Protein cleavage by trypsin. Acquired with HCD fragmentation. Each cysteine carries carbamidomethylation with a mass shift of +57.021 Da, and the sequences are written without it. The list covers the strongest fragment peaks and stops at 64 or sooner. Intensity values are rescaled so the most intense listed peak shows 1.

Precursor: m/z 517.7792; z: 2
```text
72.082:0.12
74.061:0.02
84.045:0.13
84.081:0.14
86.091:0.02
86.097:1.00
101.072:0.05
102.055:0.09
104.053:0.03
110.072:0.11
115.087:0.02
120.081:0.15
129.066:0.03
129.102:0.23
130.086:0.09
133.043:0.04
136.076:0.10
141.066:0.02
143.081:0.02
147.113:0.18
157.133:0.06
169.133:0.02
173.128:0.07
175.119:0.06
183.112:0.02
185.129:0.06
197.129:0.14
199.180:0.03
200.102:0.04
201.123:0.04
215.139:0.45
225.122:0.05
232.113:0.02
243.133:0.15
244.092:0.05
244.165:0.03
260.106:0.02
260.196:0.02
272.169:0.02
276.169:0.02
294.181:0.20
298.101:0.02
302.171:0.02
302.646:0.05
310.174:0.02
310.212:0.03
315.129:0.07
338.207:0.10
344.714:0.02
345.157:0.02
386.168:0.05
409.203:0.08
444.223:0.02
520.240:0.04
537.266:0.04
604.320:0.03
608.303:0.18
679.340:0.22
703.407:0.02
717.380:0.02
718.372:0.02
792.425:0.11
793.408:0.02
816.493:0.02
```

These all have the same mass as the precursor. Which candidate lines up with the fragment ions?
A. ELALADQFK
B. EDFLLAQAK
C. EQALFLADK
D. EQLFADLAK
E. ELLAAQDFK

ELLAAQDFK (E). Compare the matched b and y ions: 6 for A, 1 for B, 1 for C, 1 for D and 8 for E.

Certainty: 99%
Peak assignments: 86.097 [imm(L/I)] | 215.139 [a2+] | 129.102 [y1-H2O+] | 679.340 [y6+] | 294.181 [y2+] | 147.113 [y1+] | 608.303 [y5+] | 243.133 [b2+] | 120.081 [imm(F)] | 84.081 [imm(K-NH3)] | 84.045 [imm(E-H2O)] | 792.425 [y7+] | 338.207 [b3-H2O+] | 130.086 [y1-NH3+] | 102.055 [a1+] | 409.203 [y3+] | 315.129 [int. AQD] | 157.133 [int. LA-CO] | 185.129 [int. LA] | 225.122 [b2-H2O+] | 101.072 [imm(Q)] | 244.092 [int. QD] | 386.168 [int. AAQD] | 537.266 [y4+] | 520.240 [y4-NH3+] | 200.102 [int. AQ] | 276.169 [y2-H2O+] | 143.081 [int. AA] | 115.087 [int. AA-CO]